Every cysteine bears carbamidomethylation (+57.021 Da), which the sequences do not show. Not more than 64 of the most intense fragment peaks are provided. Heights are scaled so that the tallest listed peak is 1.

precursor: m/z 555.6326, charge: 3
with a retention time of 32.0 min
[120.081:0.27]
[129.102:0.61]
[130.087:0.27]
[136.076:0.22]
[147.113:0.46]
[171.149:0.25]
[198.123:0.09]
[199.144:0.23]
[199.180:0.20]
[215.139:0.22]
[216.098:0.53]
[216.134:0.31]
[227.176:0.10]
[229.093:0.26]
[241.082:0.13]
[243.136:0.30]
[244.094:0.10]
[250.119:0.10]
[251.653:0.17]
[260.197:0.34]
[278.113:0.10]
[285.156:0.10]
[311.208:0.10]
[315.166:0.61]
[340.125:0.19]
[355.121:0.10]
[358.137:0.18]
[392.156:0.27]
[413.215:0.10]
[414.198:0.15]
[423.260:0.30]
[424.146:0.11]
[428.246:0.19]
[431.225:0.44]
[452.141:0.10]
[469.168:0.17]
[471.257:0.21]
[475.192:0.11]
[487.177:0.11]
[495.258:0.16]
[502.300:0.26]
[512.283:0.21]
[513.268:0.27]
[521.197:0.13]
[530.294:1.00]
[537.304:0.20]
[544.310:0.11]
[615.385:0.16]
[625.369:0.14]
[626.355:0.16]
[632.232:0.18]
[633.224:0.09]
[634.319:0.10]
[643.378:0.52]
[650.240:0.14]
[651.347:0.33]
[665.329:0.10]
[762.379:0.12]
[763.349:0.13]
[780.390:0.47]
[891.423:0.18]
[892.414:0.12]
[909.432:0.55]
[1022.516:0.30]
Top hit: SKSQVLLEENNYLK
How sure: 0.99
Alternative assignments: none found
Modified residues: none
Monoisotopic mass: 1663.8781 Da
Precursor mass error: -1.3 ppm
Peaks accounted for:
[120.081:0.27] [unknown]
[129.102:0.61] [y1-H2O+]
[130.087:0.27] [y1-NH3+]
[136.076:0.22] [imm. Y]
[147.113:0.46] [y1+]
[171.149:0.25] [unknown]
[198.123:0.09] [b2-H2O+]
[199.144:0.23] [unknown]
[199.180:0.20] [internal LL-CO]
[215.139:0.22] [internal LE-CO]
[216.098:0.53] [internal SQ]
[216.134:0.31] [b2+]
[227.176:0.10] [internal LL]
[229.093:0.26] [internal NN]
[241.082:0.13] [unknown]
[243.136:0.30] [internal LE]
[244.094:0.10] [internal EN]
[250.119:0.10] [internal NY-CO]
[251.653:0.17] [unknown]
[260.197:0.34] [y2+]
[278.113:0.10] [internal NY]
[285.156:0.10] [b3-H2O+]
[311.208:0.10] [unknown]
[315.166:0.61] [internal SQV]
[340.125:0.19] [internal ENN-H2O]
[355.121:0.10] [unknown]
[358.137:0.18] [internal ENN]
[392.156:0.27] [internal NNY]
[413.215:0.10] [b4-H2O+]
[414.198:0.15] [b4-NH3+]
[423.260:0.30] [y3+]
[424.146:0.11] [unknown]
[428.246:0.19] [unknown]
[431.225:0.44] [b4+]
[452.141:0.10] [unknown]
[469.168:0.17] [unknown]
[471.257:0.21] [unknown]
[475.192:0.11] [unknown]
[487.177:0.11] [internal EENN]
[495.258:0.16] [unknown]
[502.300:0.26] [a5+]
[512.283:0.21] [b5-H2O+]
[513.268:0.27] [b5-NH3+]
[521.197:0.13] [internal ENNY]
[530.294:1.00] [b5+]
[537.304:0.20] [y4+]
[544.310:0.11] [unknown]
[615.385:0.16] [a6+]
[625.369:0.14] [b6-H2O+]
[626.355:0.16] [b6-NH3+]
[632.232:0.18] [unknown]
[633.224:0.09] [unknown]
[634.319:0.10] [y5-NH3+]
[643.378:0.52] [b6+]
[650.240:0.14] [unknown]
[651.347:0.33] [y5+]
[665.329:0.10] [unknown]
[762.379:0.12] [y6-H2O+]
[763.349:0.13] [unknown]
[780.390:0.47] [y6+]
[891.423:0.18] [y7-H2O+]
[892.414:0.12] [y7-NH3+]
[909.432:0.55] [y7+]
[1022.516:0.30] [y8+]

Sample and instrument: The sample: run type: standard. The technique used to fragment the peptides was HCD. Sample: chemically synthesised peptides.